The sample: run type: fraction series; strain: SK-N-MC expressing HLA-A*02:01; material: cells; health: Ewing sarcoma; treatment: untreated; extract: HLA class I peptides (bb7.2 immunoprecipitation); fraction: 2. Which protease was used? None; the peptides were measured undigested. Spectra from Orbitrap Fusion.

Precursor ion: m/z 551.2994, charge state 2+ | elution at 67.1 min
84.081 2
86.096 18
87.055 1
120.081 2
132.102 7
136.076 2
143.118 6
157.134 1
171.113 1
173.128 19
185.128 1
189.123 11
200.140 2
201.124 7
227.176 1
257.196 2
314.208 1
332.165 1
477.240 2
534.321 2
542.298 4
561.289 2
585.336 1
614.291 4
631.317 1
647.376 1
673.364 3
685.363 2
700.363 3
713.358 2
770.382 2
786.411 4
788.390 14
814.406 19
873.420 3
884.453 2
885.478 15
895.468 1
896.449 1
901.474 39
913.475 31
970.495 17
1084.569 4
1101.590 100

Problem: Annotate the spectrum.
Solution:
ion	m/z
y1	132.10
y2	189.12
y6	673.36
y7	788.39
y8	901.47
b2	201.12
b3	314.21
b5	585.34
b6	700.36
b7	814.41
b8	913.48
b9	970.50
y2-H2O	171.11
y7-H2O	770.38
y8-NH3	884.45
b8-H2O	895.47
b8-NH3	896.45
b9-NH3++	477.24
a2	173.13
a7	786.41
a8	885.48
p-H2O++	542.30
p	1101.59
int(LL)	227.18
immonium L/I	86.10
immonium N	87.06

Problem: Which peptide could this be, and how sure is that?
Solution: SLLDRDNVGL
Confidence in the match: 99%